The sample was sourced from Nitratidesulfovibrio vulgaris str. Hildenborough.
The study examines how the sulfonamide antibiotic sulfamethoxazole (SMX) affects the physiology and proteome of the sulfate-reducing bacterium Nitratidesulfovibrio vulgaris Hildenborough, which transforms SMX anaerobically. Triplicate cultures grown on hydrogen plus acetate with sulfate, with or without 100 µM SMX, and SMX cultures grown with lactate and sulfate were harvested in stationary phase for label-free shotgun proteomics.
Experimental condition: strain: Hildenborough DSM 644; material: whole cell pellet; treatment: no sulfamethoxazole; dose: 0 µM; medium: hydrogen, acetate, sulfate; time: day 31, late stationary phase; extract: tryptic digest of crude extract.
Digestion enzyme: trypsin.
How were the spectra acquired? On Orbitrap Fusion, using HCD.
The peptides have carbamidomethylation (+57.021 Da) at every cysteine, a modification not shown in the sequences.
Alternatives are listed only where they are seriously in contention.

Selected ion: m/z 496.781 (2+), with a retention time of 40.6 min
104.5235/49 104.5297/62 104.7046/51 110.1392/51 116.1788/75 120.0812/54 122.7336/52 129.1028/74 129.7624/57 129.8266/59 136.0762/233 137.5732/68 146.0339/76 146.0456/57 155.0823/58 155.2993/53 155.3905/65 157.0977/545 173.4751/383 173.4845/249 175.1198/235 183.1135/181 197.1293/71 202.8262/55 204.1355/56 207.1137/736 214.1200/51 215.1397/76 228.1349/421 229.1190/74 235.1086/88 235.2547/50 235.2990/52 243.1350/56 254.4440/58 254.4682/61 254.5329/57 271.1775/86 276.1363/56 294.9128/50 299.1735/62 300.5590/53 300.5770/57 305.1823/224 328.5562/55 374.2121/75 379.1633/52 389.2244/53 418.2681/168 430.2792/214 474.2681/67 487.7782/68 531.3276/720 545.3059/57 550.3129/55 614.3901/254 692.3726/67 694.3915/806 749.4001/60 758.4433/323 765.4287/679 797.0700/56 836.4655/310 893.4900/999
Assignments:
y9	893.4900
y6	694.3915
internal AY-CO	207.1137
y5	531.3276
y7	765.4287
b2	157.0977
b3	228.1349
y8	836.4655
y1	175.1198
immonium Y	136.0762
y4	430.2792
internal AY	235.1086
a4	271.1775
y7-H2O++	374.2121
a2	129.1028
prec-H2O++	487.7782
b4	299.1735
ID: VGAAYTALAR - almost certain, 99%
Modifications: none
Formula: C44H73N13O13
Intensity explained: 61%
Backbone bonds with an ion: 7 of 9
From protein: DRTGG domain-containing protein (DVU_3031, Q726S5)